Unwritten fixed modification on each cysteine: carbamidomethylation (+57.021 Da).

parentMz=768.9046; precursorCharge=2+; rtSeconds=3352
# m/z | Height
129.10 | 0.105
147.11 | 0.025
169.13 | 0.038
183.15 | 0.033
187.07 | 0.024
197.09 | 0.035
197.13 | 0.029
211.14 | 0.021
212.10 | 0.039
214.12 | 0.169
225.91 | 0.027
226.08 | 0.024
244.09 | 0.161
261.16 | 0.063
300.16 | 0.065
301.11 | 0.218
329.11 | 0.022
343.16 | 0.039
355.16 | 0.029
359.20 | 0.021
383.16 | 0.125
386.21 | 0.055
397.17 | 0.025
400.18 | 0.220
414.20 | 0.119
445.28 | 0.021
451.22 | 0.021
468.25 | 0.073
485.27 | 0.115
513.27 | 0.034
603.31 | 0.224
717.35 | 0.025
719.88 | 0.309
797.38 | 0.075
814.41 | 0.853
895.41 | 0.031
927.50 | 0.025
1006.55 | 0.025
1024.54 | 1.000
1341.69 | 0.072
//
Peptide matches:
1. VNEGIPIPNPSNSAK (99%)
Mods: none
Formula: C66H109N19O23
Error: +0.2 ppm
Cleavages seen: 9 of 14
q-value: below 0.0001
Protein: Cupin type-1 domain-containing protein (LOC104644304, A0A3Q7FAG9)
Position in protein: 175-189
Order not shown by the fragments: V1-N2, P10-A14
Peak identities: y1-18 = 129.10 | y1 = 147.11 | int. IP-28 = 183.15 | int. EG = 187.07 | b2-17 = 197.09 | int. IP = 211.14 | int. PN = 212.10 | b2 = 214.12 | int. NE-18 = 226.08 | int. NE = 244.09 | int. EGI = 300.16 | int. NEG = 301.11 | b3 = 343.16 | b4-17 = 383.16 | b4 = 400.18 | int. NEGI = 414.20 | a5 = 485.27 | b5 = 513.27 | y6 = 603.31 | y7 = 717.35 | y8-17 = 797.38 | y8 = 814.41 | y9 = 927.50 | y10 = 1024.54

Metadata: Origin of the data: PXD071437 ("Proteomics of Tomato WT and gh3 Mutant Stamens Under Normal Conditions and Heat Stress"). The sample was sourced from Solanum lycopersicum. The digesting enzyme was trypsin. Mass spectrometer used: Q Exactive.